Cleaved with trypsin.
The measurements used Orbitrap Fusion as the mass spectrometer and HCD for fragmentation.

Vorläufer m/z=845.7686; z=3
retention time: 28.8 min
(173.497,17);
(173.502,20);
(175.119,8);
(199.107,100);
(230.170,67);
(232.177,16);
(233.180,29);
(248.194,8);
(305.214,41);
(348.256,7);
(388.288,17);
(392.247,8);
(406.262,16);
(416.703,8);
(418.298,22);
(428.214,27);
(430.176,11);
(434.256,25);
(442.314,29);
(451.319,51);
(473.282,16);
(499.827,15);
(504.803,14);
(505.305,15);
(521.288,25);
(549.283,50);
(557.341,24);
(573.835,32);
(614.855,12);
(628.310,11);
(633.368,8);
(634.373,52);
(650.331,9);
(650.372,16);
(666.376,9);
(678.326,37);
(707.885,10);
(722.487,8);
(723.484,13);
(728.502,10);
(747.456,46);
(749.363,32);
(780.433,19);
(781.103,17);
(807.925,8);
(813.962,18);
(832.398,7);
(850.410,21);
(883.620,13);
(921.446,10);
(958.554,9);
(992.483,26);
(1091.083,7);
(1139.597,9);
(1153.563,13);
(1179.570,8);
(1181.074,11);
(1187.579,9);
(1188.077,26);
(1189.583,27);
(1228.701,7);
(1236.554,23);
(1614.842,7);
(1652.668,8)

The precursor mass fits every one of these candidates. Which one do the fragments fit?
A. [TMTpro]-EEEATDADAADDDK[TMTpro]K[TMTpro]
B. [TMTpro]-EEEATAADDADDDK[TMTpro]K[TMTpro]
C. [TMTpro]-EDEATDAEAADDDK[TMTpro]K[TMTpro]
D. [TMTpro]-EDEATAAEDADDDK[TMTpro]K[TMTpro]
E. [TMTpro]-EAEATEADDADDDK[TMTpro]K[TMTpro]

Option: D; peptide: [TMTpro]-EDEATAAEDADDDK[TMTpro]K[TMTpro]. Matching b and y ions: 11 for A, 12 for B, 15 for C, 20 for D and 12 for E.

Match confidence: 99%
Matched peaks: 305.214 (tag ion) | 406.262 (a1) | 434.256 (b1) | 442.314 (y2^2) | 451.319 (y1) | 499.827 (y3^2) | 521.288 (a2) | 549.283 (b2) | 557.341 (y4^2) | 614.855 (y5^2) | 650.331 (a3) | 650.372 (y6^2) | 678.326 (b3) | 707.885 (y7^2) | 749.363 (b4) | 807.925 (y9^2) | 832.398 (b5-H2O) | 850.410 (b5) | 883.620 (y2) | 921.446 (b6) | 992.483 (b7) | 1228.701 (y5) | 1236.554 (b9) | 1614.842 (y9) | 1652.668 (b13)